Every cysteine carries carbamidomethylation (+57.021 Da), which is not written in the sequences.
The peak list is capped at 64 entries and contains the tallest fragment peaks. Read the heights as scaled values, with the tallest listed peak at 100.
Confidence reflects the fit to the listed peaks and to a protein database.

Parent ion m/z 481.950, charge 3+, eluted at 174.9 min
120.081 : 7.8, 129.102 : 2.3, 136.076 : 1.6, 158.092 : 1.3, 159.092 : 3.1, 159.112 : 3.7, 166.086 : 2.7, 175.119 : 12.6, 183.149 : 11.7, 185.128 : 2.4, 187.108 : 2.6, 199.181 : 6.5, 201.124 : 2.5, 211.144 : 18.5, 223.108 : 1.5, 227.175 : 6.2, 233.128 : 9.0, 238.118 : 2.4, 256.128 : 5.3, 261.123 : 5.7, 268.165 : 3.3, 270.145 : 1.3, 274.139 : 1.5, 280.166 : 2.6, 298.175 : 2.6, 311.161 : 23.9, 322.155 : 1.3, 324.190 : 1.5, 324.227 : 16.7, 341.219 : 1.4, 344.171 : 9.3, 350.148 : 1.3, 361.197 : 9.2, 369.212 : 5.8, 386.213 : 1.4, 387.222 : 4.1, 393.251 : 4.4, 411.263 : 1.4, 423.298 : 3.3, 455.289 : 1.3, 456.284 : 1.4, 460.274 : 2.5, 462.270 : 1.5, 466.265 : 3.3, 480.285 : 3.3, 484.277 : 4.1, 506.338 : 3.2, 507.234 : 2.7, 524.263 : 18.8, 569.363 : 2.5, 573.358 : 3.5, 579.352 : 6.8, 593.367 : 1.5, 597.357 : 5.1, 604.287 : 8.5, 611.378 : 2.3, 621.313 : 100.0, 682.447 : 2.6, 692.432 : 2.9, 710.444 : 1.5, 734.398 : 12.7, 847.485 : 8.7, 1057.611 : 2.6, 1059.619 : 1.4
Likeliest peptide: VSSLPLLLPYWR
Conf.: 99%
Modified residues: none
Elemental formula: C71H110N16O16
Bond coverage: 10 of 11
Species: Homo sapiens
Neutral mass: 1442.828 Da
Peaks accounted for:
  175.119 y1
  361.197 y2
  524.263 y3
  621.313 y4
  311.161 y4^2
  734.398 y5
  847.485 y6
  1057.611 y8
  187.108 b2
  274.139 b3
  387.222 b4
  484.277 b5
  597.357 b6
  710.444 b7
  158.092 y1-17
  344.171 y2-17
  507.234 y3-17
  604.287 y4-17
  256.128 b3-18
  369.212 b4-18
  466.265 b5-18
  579.352 b6-18
  692.432 b7-18
  159.112 a2
  456.284 a5
  569.363 a6
  682.447 a7
  183.149 internal LP-28
  199.181 internal LL-28
  201.124 internal SL
  211.144 internal LP
  227.175 internal LL
  233.128 internal PY-28
  261.123 internal PY
  280.166 internal SLP-18
  298.175 internal SLP
  322.155 internal YW-28
  324.227 internal LPL
  350.148 internal YW
  411.263 internal SLPL
  136.076 imm. Y
  159.092 imm. W

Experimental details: Species sampled: Homo sapiens. Conditions of this sample: material: prostate tissue, FFPE radical prostatectomy; extract: whole cell protein extract, FASP digest; method: super-SILAC spike-in, SAX fractionation, Q Exactive. Protein digestion was performed with trypsin. Peptide fragmentation: HCD.